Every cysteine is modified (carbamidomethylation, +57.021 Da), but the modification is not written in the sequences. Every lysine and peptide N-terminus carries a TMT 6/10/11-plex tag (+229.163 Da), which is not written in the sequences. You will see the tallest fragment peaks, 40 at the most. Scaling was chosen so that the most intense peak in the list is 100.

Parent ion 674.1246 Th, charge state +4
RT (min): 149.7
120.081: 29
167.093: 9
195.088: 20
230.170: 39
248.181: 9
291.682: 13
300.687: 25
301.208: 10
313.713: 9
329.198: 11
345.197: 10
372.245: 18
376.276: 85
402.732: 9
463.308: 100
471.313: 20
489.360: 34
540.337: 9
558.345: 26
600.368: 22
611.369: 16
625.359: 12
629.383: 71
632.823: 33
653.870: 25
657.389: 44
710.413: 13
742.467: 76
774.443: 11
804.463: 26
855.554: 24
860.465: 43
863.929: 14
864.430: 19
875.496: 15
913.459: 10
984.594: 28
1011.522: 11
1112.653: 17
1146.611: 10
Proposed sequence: AAVSALLEQHGLQGDVAFGHSK
Certainty: very strong
Modifications: only the fixed ones
Elemental formula: C114[13C]8H195N31[15N]2O35
Calculated monoisotopic mass: 2692.4702 Da
Precursor mass error: -0.4 ppm
Cleavages seen: 20 of 21
Protein's organism: Homo sapiens
Peak assignments: 376.276 -> y1 +K, 463.308 -> y2 +S, 600.368 -> y3 +H, 300.687 -> y3²⁺, 657.389 -> y4 +G, 329.198 -> y4²⁺, 804.463 -> y5 +F, 402.732 -> y5²⁺, 875.496 -> y6 +A, 1146.611 -> y9 +GDV, 301.208 -> b1 +A, 372.245 -> b2 +A, 471.313 -> b3 +V, 558.345 -> b4 +S, 629.383 -> b5 +A, 742.467 -> b6 +L, 855.554 -> b7 +L, 984.594 -> b8 +E, 1112.653 -> b9 +Q, 625.359 -> b10²⁺ +H, 653.870 -> b11²⁺ +G, 710.413 -> b12²⁺ +L, 774.443 -> b13²⁺ +Q, 860.465 -> b15²⁺ +GD, 291.682 -> y3-H2O²⁺, 540.337 -> b4-H2O, 611.369 -> b5-H2O, 167.093 -> internal HG-CO, 195.088 -> internal HG, 120.081 -> immonium F, 230.170 -> cleaved tag

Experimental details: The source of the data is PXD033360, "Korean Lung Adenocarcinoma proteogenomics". Species of origin: Homo sapiens. Recorded for this sample: material: lung tissue; clinical group: never-smoker lung adenocarcinoma without EGFR or ALK alteration; extract: tryptic peptides, high-pH reversed-phase fraction, global proteome; fraction: 15. Digestion enzyme: trypsin. Acquired on Q Exactive with HCD.